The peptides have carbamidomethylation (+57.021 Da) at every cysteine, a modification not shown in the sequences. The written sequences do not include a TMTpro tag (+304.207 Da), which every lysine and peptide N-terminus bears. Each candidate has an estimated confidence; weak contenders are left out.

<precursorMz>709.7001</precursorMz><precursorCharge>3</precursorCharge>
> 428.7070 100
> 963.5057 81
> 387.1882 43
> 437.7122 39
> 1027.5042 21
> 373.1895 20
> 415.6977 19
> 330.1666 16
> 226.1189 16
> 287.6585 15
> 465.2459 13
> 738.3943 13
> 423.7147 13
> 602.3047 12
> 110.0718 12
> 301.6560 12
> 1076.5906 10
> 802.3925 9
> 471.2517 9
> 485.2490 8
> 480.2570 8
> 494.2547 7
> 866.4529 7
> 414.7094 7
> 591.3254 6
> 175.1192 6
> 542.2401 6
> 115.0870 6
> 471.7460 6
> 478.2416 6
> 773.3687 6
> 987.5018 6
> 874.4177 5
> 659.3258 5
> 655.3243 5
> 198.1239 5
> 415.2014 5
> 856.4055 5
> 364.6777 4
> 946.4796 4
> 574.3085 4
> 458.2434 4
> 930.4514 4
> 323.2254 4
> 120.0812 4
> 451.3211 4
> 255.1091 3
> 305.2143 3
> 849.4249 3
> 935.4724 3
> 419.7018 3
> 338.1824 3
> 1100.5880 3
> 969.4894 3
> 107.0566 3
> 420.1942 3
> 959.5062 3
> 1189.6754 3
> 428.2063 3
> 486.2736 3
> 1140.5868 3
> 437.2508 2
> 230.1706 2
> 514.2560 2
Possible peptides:
1. CHGNTLLPQFLGM[Oxidation]YR	firm, 99%
Formula: C88[13C]7H148N24[15N]2O25S2 | Theoretical neutral mass: 2126.0726 Da | Mass error: +2.8 ppm | Bonds covered: 13 of 14 | Precursor neutral mass: 2126.078 Da | Residues whose order the peaks leave open: G12-M13
Peaks accounted for: 110.0718 -> immonium H, 120.0812 -> immonium F, 175.1192 -> y1, 198.1239 -> PQ-CO internal, 226.1189 -> PQ internal, 301.6560 -> b2^2, 305.2143 -> intact tag, 330.1666 -> b3^2, 338.1824 -> y2, 373.1895 -> PQF internal, 387.1882 -> b4^2, 428.7070 -> b5-H2O^2, 437.2508 -> a1, 437.7122 -> b5^2, 465.2459 -> b1, 478.2416 -> y4-CH4SO, 485.2490 -> b6-H2O^2, 486.2736 -> LPQF internal, 494.2547 -> b6^2, 514.2560 -> y8^2, 542.2401 -> y4, 574.3085 -> a2, 591.3254 -> y5-CH4SO, 602.3047 -> b2, 655.3243 -> y5, 659.3258 -> b3, 738.3943 -> y6-CH4SO, 773.3687 -> b4, 802.3925 -> y6, 856.4055 -> b5-H2O, 866.4529 -> y7-CH4SO, 874.4177 -> b5, 930.4514 -> y7, 959.5062 -> a6, 963.5057 -> y8-CH4SO, 969.4894 -> b6-H2O, 987.5018 -> b6, 1027.5042 -> y8, 1076.5906 -> y9-CH4SO, 1100.5880 -> b7, 1140.5868 -> y9, 1189.6754 -> y10-CH4SO

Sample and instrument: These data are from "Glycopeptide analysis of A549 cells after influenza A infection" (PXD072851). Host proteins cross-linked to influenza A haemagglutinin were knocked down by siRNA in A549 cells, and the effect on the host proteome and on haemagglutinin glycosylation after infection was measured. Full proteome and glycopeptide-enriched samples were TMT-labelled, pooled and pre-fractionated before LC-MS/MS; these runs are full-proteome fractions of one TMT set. Experimental condition: organism: Homo sapiens; influenza A virus; strain: A549; material: cells; fraction: F14. Digestion was done with trypsin. Note that fragmentation was by HCD.